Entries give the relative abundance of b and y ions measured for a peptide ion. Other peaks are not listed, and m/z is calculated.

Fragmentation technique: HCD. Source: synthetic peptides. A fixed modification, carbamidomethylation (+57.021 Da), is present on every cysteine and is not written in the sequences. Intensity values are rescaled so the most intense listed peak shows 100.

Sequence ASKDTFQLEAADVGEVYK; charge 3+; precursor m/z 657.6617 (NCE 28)
m/z=147.113, I=7.00, ion=y1
m/z=159.076, I=7.00, ion=b2
m/z=287.171, I=4.00, ion=b3
m/z=310.176, I=22.00, ion=y2
m/z=325.661, I=3.00, ion=b6^2
m/z=389.690, I=34.01, ion=b7^2
m/z=402.198, I=5.00, ion=b4
m/z=409.245, I=17.00, ion=y3
m/z=446.232, I=18.01, ion=b8^2
m/z=503.246, I=12.00, ion=b5
m/z=510.753, I=29.00, ion=b9^2
m/z=538.287, I=9.00, ion=y4
m/z=546.272, I=11.00, ion=b10^2
m/z=581.791, I=2.00, ion=b11^2
m/z=595.309, I=64.01, ion=y5
m/z=597.306, I=4.00, ion=y11^2
m/z=639.304, I=6.00, ion=b12^2
m/z=650.314, I=24.00, ion=b6
m/z=694.377, I=50.00, ion=y6
m/z=778.373, I=68.02, ion=b7
m/z=809.404, I=83.01, ion=y7
m/z=880.441, I=87.01, ion=y8
m/z=891.457, I=32.01, ion=b8
m/z=906.954, I=3.00, ion=y16^2
m/z=951.478, I=100.00, ion=y9
m/z=1020.500, I=16.00, ion=b9
m/z=1080.521, I=48.00, ion=y10
m/z=1091.537, I=5.00, ion=b10
m/z=1193.605, I=18.01, ion=y11
m/z=1277.601, I=2.00, ion=b12

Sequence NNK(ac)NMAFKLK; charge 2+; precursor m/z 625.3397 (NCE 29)
m/z=147.113, I=56.01, ion=y1
m/z=229.093, I=23.00, ion=b2
m/z=260.197, I=58.98, ion=y2
m/z=388.292, I=32.01, ion=y3
m/z=399.199, I=54.00, ion=b3
m/z=511.297, I=28.00, ion=y8^2
m/z=513.242, I=12.00, ion=b4
m/z=535.360, I=34.01, ion=y4
m/z=568.318, I=50.00, ion=y9^2
m/z=606.397, I=40.99, ion=y5
m/z=644.282, I=12.00, ion=b5
m/z=715.319, I=9.00, ion=b6
m/z=737.438, I=34.01, ion=y6
m/z=851.481, I=100.00, ion=y7
m/z=862.388, I=8.00, ion=b7
m/z=1021.586, I=62.99, ion=y8
m/z=1103.567, I=17.00, ion=b9

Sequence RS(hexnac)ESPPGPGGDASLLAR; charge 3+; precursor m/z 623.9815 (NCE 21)
m/z=175.119, I=2.00, ion=y1
m/z=246.156, I=5.00, ion=y2
m/z=359.240, I=9.00, ion=y3
m/z=457.714, I=2.00, ion=b7^2
m/z=472.324, I=7.00, ion=y4
m/z=478.762, I=100.00, ion=y10^2
m/z=559.356, I=18.99, ion=y5
m/z=604.325, I=22.00, ion=y13^2
m/z=630.393, I=18.99, ion=y6
m/z=745.420, I=10.00, ion=y7
m/z=802.442, I=16.00, ion=y8
m/z=859.463, I=13.00, ion=y9
m/z=914.421, I=13.00, ion=b7
m/z=956.516, I=21.00, ion=y10
m/z=1013.537, I=8.00, ion=y11
m/z=1110.590, I=2.00, ion=y12

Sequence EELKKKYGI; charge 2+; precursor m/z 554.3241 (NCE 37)
m/z=132.102, I=22.00, ion=y1
m/z=189.123, I=37.01, ion=y2
m/z=259.092, I=85.01, ion=b2
m/z=352.187, I=16.00, ion=y3
m/z=368.739, I=29.00, ion=y6^2
m/z=372.177, I=5.00, ion=b3
m/z=425.281, I=43.99, ion=y7^2
m/z=460.266, I=7.00, ion=b7^2
m/z=480.282, I=79.00, ion=y4
m/z=488.777, I=52.98, ion=b8^2
m/z=489.803, I=14.00, ion=y8^2
m/z=608.377, I=100.00, ion=y5
m/z=628.366, I=7.00, ion=b5
m/z=736.472, I=73.00, ion=y6
m/z=756.461, I=3.00, ion=b6
m/z=849.556, I=25.00, ion=y7
m/z=919.525, I=5.00, ion=b7
m/z=976.546, I=9.00, ion=b8
m/z=978.598, I=2.00, ion=y8

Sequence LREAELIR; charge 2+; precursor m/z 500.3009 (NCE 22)
m/z=175.119, I=97.02, ion=y1
m/z=270.192, I=20.00, ion=b2
m/z=356.703, I=11.00, ion=b6^2
m/z=399.235, I=11.00, ion=b3
m/z=401.287, I=47.00, ion=y3
m/z=599.315, I=62.99, ion=b5
m/z=601.367, I=23.00, ion=y5
m/z=712.399, I=35.01, ion=b6
m/z=730.409, I=48.00, ion=y6
m/z=825.483, I=100.00, ion=b7

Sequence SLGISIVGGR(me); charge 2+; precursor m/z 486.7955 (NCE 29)
m/z=189.135, I=3.00, ion=y1
m/z=201.123, I=25.00, ion=b2
m/z=258.145, I=40.99, ion=b3
m/z=303.178, I=13.00, ion=y3
m/z=371.229, I=5.00, ion=b4
m/z=402.246, I=25.00, ion=y4
m/z=458.261, I=2.00, ion=b5
m/z=515.330, I=16.00, ion=y5
m/z=602.362, I=100.00, ion=y6
m/z=715.446, I=9.00, ion=y7
m/z=772.468, I=79.98, ion=y8

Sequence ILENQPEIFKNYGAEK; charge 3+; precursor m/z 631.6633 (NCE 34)
m/z=147.113, I=26.00, ion=y1
m/z=227.175, I=50.00, ion=b2
m/z=276.155, I=13.00, ion=y2
m/z=347.193, I=8.00, ion=y3
m/z=356.218, I=5.00, ion=b3
m/z=404.214, I=20.00, ion=y4
m/z=405.211, I=6.00, ion=y7^2
m/z=470.261, I=2.00, ion=b4
m/z=478.745, I=3.00, ion=y8^2
m/z=535.287, I=7.00, ion=y9^2
m/z=567.277, I=21.00, ion=y5
m/z=598.320, I=5.00, ion=b5
m/z=599.809, I=7.00, ion=y10^2
m/z=648.335, I=93.02, ion=y11^2
m/z=681.320, I=42.99, ion=y6
m/z=712.364, I=6.00, ion=y12^2
m/z=769.386, I=18.01, ion=y13^2
m/z=809.415, I=30.00, ion=y7
m/z=824.415, I=4.00, ion=b7
m/z=833.907, I=36.01, ion=y14^2
m/z=890.449, I=24.00, ion=y15^2
m/z=956.484, I=46.00, ion=y8
m/z=1069.568, I=22.00, ion=y9
m/z=1198.610, I=12.00, ion=y10
m/z=1295.663, I=100.00, ion=y11

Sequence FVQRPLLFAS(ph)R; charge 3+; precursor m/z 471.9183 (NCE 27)
m/z=175.119, I=14.00, ion=y1
m/z=247.144, I=95.02, ion=b2
m/z=266.156, I=18.01, ion=b4^2
m/z=280.615, I=15.00, ion=y4^2
m/z=314.682, I=14.00, ion=b5^2
m/z=371.224, I=35.01, ion=b6^2
m/z=427.766, I=26.00, ion=b7^2
m/z=501.300, I=22.00, ion=b8^2
m/z=531.304, I=23.00, ion=b4
m/z=560.223, I=26.00, ion=y4
m/z=584.305, I=43.99, ion=y9^2
m/z=633.840, I=30.00, ion=y10^2
m/z=673.307, I=17.00, ion=y5
m/z=741.441, I=100.00, ion=b6
m/z=854.525, I=39.99, ion=b7

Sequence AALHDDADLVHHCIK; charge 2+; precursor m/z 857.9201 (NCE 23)
m/z=393.224, I=24.00, ion=b4
m/z=420.228, I=16.00, ion=y3
m/z=508.251, I=31.01, ion=b5
m/z=557.286, I=26.00, ion=y4
m/z=623.278, I=22.00, ion=b6
m/z=694.345, I=38.99, ion=y5
m/z=728.325, I=22.00, ion=b13^2
m/z=730.341, I=100.00, ion=y12^2
m/z=784.867, I=60.99, ion=b14^2
m/z=786.883, I=43.99, ion=y13^2
m/z=793.414, I=8.00, ion=y6
m/z=809.342, I=26.00, ion=b8
m/z=822.402, I=7.00, ion=y14^2
m/z=906.498, I=21.00, ion=y7
m/z=922.427, I=8.00, ion=b9
m/z=1021.495, I=41.99, ion=b10
m/z=1092.562, I=21.00, ion=y9
m/z=1158.554, I=21.00, ion=b11
m/z=1207.589, I=21.00, ion=y10
m/z=1295.613, I=10.00, ion=b12
m/z=1322.616, I=34.01, ion=y11

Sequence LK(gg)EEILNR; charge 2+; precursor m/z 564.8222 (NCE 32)
m/z=175.119, I=6.00, ion=y1
m/z=289.162, I=7.00, ion=y2
m/z=356.229, I=8.00, ion=b2
m/z=402.246, I=12.00, ion=y3
m/z=485.272, I=5.00, ion=b3
m/z=508.280, I=21.00, ion=y7^2
m/z=515.330, I=12.00, ion=y4
m/z=614.314, I=3.00, ion=b4
m/z=644.373, I=27.00, ion=y5
m/z=727.398, I=1.00, ion=b5
m/z=773.415, I=100.00, ion=y6
m/z=840.483, I=1.00, ion=b6
m/z=1015.553, I=11.00, ion=y7